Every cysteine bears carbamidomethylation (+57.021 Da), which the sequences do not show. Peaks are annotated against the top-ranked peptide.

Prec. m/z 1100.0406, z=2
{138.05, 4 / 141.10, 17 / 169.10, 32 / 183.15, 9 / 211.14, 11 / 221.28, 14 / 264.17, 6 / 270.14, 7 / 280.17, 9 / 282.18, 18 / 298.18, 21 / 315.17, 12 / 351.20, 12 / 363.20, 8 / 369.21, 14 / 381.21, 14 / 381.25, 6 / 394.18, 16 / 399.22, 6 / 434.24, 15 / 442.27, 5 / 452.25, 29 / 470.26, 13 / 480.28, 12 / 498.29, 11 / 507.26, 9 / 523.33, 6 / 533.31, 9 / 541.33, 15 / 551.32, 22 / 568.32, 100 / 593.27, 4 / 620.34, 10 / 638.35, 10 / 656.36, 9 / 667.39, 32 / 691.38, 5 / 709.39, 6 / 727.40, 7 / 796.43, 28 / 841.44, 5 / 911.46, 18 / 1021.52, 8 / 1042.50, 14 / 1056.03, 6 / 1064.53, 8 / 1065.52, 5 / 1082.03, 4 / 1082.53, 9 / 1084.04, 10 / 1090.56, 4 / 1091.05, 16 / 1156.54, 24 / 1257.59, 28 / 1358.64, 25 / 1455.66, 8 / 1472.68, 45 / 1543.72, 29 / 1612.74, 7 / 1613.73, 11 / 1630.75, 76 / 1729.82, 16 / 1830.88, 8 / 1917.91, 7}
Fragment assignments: 141.10 = a2+, 169.10 = b2+, 183.15 = int. PL-CO, 211.14 = int. PL, 264.17 = b3-H2O+, 280.17 = int. PLS-H2O, 282.18 = b3+, 298.18 = int. PLS, 315.17 = y3+, 351.20 = b4-H2O+, 369.21 = b4+, 399.22 = int. PLST, 442.27 = a5+, 452.25 = b5-H2O+, 470.26 = b5+, 498.29 = int. PLSTV, 551.32 = b6-H2O+, 568.32 = y5+, 638.35 = b7-H2O+, 656.36 = b7+, 667.39 = y6+, 709.39 = b8-H2O+, 727.40 = b8+, 796.43 = y7+, 841.44 = b9+, 911.46 = y8+, 1042.50 = y9+, 1156.54 = y10+, 1257.59 = y11+, 1358.64 = y12+, 1455.66 = y13-NH3+, 1472.68 = y13+, 1543.72 = y14+, 1612.74 = y15-H2O+, 1630.75 = y15+, 1729.82 = y16+, 1830.88 = y17+, 1917.91 = y18+
Shortlist: {"APLSTVSANTTNMDEVPRPQA": "99%"}
Cleavages seen: 16 of 20 | Precursor neutral mass: 2198.067 Da

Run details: Sample origin: Homo sapiens. Conditions of this sample: material: kidney tissue; method: LC-MS/MS, Q Exactive HF. Peptide fragmentation: HCD.